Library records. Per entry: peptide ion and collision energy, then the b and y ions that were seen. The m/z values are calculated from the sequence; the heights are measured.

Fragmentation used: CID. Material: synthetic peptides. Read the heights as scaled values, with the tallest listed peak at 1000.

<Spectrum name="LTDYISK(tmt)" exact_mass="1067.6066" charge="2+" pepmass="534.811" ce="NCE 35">
<mass>215.14 330.17 370.23 376.28 427.74 463.31 478.27 493.23 576.39 606.31 693.35 739.46 854.48</mass>
<abundance>30 60 20 320 60 1000 50 270 310 510 100 40 120</abundance>
<annotation>"b2" "b3" "y4++" "y1" "y5++" "y2" "y6++" "b4" "y3" "b5" "b6" "y4" "y5"</annotation>
</Spectrum>

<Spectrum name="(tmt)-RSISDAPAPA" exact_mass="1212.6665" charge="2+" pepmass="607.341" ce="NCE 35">
<mass>187.11 258.14 355.20 386.27 394.73 426.23 430.25 473.30 478.77 514.29 541.26 562.82 586.39 628.29 673.42 741.38 788.45 828.41 859.48 956.54 1027.57</mass>
<abundance>256 47 70 81 791 349 128 47 337 1000 477 604 326 23 81 93 907 23 291 23 616</abundance>
<annotation>"y2" "y3" "y4" "b1" "b5++" "y5" "b6++" "b2" "b7++" "b8++" "y6" "b9++" "b3" "y7" "b4" "y8" "b5" "y9" "b6" "b7" "b8"</annotation>
</Spectrum>

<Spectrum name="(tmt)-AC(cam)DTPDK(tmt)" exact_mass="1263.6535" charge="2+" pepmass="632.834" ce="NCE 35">
<mass>301.21 376.28 461.24 491.30 576.26 588.36 677.31 689.40 774.37 804.43 889.39 964.46</mass>
<abundance>50 590 60 50 1000 250 140 730 10 30 490 80</abundance>
<annotation>"b1" "y1" "b2" "y2" "b3" "y3" "b4" "y4" "b5" "y5" "b6" "y6"</annotation>
</Spectrum>

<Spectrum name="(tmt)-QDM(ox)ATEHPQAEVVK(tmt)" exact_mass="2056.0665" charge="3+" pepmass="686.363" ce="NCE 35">
<mass>352.23 358.23 376.28 387.75 451.78 473.26 475.34 500.31 529.74 568.83 574.41 578.27 620.29 633.36 642.30 677.82 691.33 703.46 719.40 742.34 774.49 792.38 792.92 841.41 850.43 902.55 921.42 999.60 1058.48 1136.66</mass>
<abundance>10 30 280 30 30 220 490 1000 310 120 410 40 50 140 390 270 30 320 30 430 580 270 190 160 50 80 260 540 770 10</abundance>
<annotation>"y4++" "b1" "y1" "y5++" "y6++" "b2" "y2" "y7++" "b7++" "y8++" "y3" "b8++" "b3" "y9++" "b9++" "b10++" "b4" "y4" "y11++" "b11++" "y5" "b5" "y12++" "b13++" "y13++" "y6" "b6" "y7" "b7" "y8"</annotation>
</Spectrum>

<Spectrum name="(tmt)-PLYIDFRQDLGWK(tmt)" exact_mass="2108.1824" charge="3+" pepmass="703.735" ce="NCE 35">
<mass>376.28 440.31 562.36 567.83 603.37 619.38 631.86 639.86 689.37 716.45 732.46 745.91 753.92 774.42 831.48 835.45 847.49 867.46 891.99 975.55 978.55</mass>
<abundance>60 30 30 20 50 60 20 1000 80 30 130 10 20 20 700 30 20 20 10 100 80</abundance>
<annotation>"y1" "b2" "y2" "b7++" "b3" "y3" "b8++" "y8++" "b9++" "b4" "y4" "b10++" "y10++" "b11++" "b5" "y11++" "y5" "b12++" "y12++" "y6" "b6"</annotation>
</Spectrum>

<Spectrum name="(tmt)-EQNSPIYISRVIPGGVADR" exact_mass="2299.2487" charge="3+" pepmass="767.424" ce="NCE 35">
<mass>230.63 336.18 359.21 361.18 392.72 460.25 487.27 517.27 520.30 563.82 574.29 601.31 620.36 671.35 688.35 701.89 709.39 758.92 784.43 785.40 806.96 815.46 850.48 863.99 883.50 892.50 898.48 907.50 921.01 970.54 971.53 1006.06 1039.60 1061.55 1063.58 1174.63 1261.66 1629.92</mass>
<abundance>70 30 70 10 20 10 40 30 20 30 110 90 60 350 160 100 300 120 110 60 120 270 110 30 160 70 200 100 180 150 240 70 30 140 1000 60 10 20</abundance>
<annotation>"y4++" "y7++" "b1" "y3" "y8++" "y4" "b2" "y5" "y10++" "y11++" "y6" "b3" "y12++" "y7" "b4" "y13++" "b10++" "b11++" "y8" "b5" "y15++" "b12++" "y16++" "b13++" "y9" "b14++" "b6" "y17++" "b15++" "b16++" "y18++" "b17++" "y10" "b7" "b18++" "b8" "b9" "b12"</annotation>
</Spectrum>

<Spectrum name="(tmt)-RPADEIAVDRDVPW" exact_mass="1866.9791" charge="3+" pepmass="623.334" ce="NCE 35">
<mass>205.10 277.68 302.15 335.20 386.27 399.72 401.22 443.72 456.26 483.32 491.78 541.31 554.36 598.83 669.39 672.35 676.88 734.39 783.93 787.37 798.43 832.45 886.44 911.51 957.48 982.55 1070.56 1196.65 1199.61</mass>
<abundance>20 20 280 1000 120 400 30 20 120 10 200 70 30 370 80 150 30 770 540 60 30 10 120 20 120 20 90 20 210</abundance>
<annotation>"y1" "b3++" "y2" "b4++" "b1" "b5++" "y3" "y7++" "b6++" "b2" "b7++" "b8++" "b3" "b9++" "b4" "y5" "b10++" "b11++" "b12++" "y6" "b5" "b13++" "y7" "b6" "y8" "b7" "y9" "b9" "y10"</annotation>
</Spectrum>